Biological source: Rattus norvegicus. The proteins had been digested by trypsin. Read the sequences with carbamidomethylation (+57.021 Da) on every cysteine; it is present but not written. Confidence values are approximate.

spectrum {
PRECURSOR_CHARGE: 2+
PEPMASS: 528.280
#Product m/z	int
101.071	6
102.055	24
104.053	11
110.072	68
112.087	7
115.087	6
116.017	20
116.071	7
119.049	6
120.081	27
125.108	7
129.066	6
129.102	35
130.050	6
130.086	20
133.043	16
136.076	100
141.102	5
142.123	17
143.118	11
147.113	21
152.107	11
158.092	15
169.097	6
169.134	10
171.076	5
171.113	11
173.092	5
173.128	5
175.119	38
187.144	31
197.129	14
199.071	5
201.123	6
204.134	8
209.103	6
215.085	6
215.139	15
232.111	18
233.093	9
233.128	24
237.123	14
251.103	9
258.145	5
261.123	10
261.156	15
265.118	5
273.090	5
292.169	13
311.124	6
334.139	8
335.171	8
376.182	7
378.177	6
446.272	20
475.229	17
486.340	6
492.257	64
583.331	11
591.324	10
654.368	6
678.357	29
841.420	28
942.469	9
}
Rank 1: LTYSVPYGR
Match confidence: 99%
Elemental formula: C49H74N12O14 | Calculated mass: 1054.5447 Da | Share of listed intensity explained: 39% | Cleavages seen: 6 of 8 | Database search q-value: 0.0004 | Precursor neutral mass: 1054.545 Da | Stretches of unproven order: P6-G8
Identified fragments: 112.087: immonium R-NH3 | 136.076: immonium Y | 158.092: y1-NH3 | 175.119: y1 | 187.144: a2 | 197.129: b2-H2O | 215.139: b2 | 378.177: y3-NH3 | 475.229: y4-NH3 | 492.257: y4 | 591.324: y5 | 678.357: y6 | 841.420: y7 | 942.469: y8